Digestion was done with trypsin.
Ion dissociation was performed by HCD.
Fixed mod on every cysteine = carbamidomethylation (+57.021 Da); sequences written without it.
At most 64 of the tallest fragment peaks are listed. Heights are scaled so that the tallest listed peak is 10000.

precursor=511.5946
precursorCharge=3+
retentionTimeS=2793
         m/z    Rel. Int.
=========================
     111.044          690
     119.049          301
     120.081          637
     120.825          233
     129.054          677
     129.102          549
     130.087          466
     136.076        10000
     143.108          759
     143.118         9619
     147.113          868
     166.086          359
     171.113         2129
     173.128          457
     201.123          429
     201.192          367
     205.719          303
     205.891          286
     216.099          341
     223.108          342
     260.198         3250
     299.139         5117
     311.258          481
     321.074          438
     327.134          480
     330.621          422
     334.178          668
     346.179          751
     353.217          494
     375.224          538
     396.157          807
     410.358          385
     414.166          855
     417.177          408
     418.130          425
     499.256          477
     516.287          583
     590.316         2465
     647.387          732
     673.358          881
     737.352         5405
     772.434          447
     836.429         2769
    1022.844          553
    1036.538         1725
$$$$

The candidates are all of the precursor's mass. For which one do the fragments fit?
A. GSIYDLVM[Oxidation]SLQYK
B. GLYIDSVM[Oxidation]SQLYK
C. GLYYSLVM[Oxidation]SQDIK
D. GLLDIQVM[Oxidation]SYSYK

It is C, GLYYSLVM[Oxidation]SQDIK. Counting the matched b and y ions gives 1 for A, 3 for B, 9 for C and 2 for D.

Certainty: 0.99
What each peak is: 129.102 y1-H2O; 130.087 y1-NH3; 136.076 Imm-Y; 143.118 a2; 147.113 y1; 171.113 b2; 173.128 int SL-CO; 201.123 int SL; 216.099 int SQ; 260.198 y2; 299.139 int YY-CO; 327.134 int YY; 334.178 b3; 375.224 y3; 396.157 int YYS-H2O; 414.166 int YYS; 590.316 y5; 737.352 y6; 836.429 y7; 1036.538 y9